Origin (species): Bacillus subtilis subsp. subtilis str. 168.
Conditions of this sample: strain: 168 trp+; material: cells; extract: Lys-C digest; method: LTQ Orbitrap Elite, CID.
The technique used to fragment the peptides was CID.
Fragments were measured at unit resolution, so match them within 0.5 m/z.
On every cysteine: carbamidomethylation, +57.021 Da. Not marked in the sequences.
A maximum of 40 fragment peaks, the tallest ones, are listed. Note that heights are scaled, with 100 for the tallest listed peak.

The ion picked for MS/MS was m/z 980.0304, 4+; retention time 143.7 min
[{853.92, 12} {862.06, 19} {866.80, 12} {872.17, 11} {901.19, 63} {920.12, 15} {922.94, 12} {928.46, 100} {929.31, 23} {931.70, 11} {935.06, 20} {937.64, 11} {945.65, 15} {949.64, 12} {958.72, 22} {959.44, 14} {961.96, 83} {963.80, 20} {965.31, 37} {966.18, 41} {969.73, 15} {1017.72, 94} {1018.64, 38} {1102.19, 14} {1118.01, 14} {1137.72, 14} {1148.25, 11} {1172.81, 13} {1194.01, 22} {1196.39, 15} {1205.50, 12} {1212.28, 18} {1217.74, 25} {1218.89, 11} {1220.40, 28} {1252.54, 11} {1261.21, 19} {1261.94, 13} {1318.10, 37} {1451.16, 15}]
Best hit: (+43.01)-HGVVHYAVANMPGAVPRTSTIALTNVTVPYALQIANK (0.25)
Precursor neutral mass: 3916.092 Da
Peak identities:
[{853.92, 12}[?] {862.06, 19}[?] {866.80, 12}[?] {872.17, 11}[?] {901.19, 63}[?] {920.12, 15}[?] {922.94, 12}[?] {928.46, 100}[?] {929.31, 23}[?] {931.70, 11}[?] {935.06, 20}[?] {937.64, 11}[?] {945.65, 15}[?] {949.64, 12}[?] {958.72, 22}[?] {959.44, 14}[b9-H2O] {961.96, 83}[?] {963.80, 20}[?] {965.31, 37}[y18++] {966.18, 41}[?] {969.73, 15}[?] {1017.72, 94}[y9] {1018.64, 38}[y9 M+1] {1102.19, 14}[?] {1118.01, 14}[?] {1137.72, 14}[?] {1148.25, 11}[?] {1172.81, 13}[?] {1194.01, 22}[b23++] {1196.39, 15}[?] {1205.50, 12}[b11-NH3] {1212.28, 18}[?] {1217.74, 25}[y11] {1218.89, 11}[y11 M+1] {1220.40, 28}[?] {1252.54, 11}[?] {1261.21, 19}[?] {1261.94, 13}[?] {1318.10, 37}[?] {1451.16, 15}[b28++]]